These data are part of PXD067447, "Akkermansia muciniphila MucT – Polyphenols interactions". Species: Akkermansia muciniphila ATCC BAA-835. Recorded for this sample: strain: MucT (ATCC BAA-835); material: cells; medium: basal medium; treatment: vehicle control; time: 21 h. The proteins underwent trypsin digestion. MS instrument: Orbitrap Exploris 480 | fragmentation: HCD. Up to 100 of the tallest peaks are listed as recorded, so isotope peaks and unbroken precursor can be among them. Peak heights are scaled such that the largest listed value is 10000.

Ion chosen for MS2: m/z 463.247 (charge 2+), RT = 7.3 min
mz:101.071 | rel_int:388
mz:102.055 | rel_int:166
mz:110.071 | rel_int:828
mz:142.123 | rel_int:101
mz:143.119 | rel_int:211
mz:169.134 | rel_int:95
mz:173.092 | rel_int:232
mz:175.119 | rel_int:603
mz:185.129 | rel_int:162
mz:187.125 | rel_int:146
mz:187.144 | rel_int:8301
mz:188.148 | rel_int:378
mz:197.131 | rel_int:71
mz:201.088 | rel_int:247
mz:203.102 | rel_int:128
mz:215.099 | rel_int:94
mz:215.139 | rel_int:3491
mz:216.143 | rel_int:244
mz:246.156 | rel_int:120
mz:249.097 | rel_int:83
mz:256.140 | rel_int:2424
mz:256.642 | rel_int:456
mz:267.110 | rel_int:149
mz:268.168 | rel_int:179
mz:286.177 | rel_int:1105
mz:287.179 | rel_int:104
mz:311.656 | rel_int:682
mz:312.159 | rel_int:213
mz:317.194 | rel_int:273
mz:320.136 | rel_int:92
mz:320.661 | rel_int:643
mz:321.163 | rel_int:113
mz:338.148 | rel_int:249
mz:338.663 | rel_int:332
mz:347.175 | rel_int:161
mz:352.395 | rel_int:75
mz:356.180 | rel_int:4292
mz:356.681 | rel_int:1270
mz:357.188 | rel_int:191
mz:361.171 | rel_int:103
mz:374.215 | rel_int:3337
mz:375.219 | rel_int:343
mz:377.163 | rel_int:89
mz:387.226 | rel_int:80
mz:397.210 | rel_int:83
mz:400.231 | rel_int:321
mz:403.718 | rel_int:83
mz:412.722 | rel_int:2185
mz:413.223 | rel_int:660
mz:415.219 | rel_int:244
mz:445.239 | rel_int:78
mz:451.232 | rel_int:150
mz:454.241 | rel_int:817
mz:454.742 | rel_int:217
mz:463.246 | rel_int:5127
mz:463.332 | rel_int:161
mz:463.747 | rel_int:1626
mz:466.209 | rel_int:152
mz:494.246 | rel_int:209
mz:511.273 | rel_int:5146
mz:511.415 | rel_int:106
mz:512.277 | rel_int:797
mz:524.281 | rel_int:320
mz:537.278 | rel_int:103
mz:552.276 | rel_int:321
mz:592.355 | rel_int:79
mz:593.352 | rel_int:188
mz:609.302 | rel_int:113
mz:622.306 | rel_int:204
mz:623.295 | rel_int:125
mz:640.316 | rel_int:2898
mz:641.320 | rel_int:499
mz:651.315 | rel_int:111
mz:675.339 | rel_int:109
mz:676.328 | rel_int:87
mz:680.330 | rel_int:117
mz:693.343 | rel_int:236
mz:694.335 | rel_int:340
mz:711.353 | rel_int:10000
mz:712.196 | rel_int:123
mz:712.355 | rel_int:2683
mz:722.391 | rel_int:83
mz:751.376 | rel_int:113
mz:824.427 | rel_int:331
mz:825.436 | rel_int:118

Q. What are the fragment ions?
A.
175.119 → y1 +R
246.156 → y2 +A
317.194 → y3 +A
374.215 → y4 +G
511.273 → y5 +H
256.140 → y5^2
640.316 → y6 +E
320.661 → y6^2
711.353 → y7 +A
356.180 → y7^2
412.722 → y8^2 +L
215.139 → b2 +TL
286.177 → b3 +A
415.219 → b4 +E
552.276 → b5 +H
609.302 → b6 +G
680.330 → b7 +A
751.376 → b8 +A
494.246 → y5-17
622.306 → y6-18
623.295 → y6-17
311.656 → y6-18^2
693.343 → y7-18
347.175 → y7-18^2
403.718 → y8-18^2
197.131 → b2-18
268.168 → b3-18
397.210 → b4-18
187.144 → a2
387.226 → a4
524.281 → a5
454.241 → prec-18^2
463.246 → prec^2
173.092 → internal AE-28
185.129 → internal LA
201.088 → internal AE
249.097 → internal EH-18
267.110 → internal EH
320.136 → internal AEH-18
338.148 → internal AEH
451.232 → internal LAEH
102.055 → E immonium
110.071 → H immonium
188.148 → a2 iso1
216.143 → b2 iso1
256.642 → y5^2 iso1
287.179 → b3 iso1
312.159 → y6-18^2 iso1
321.163 → y6^2 iso1
356.681 → y7^2 iso1
375.219 → y4 iso1
413.223 → y8^2 iso1
454.742 → prec-18^2 iso1
463.747 → prec^2 iso1
512.277 → y5 iso1
641.320 → y6 iso1
712.355 → y7 iso1

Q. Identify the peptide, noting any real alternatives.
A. TLAEHGAAR (prob. 99%)

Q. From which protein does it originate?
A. Transcriptional regulator, DeoR family (Amuc_0468, B2UNT6), residues 14 to 22.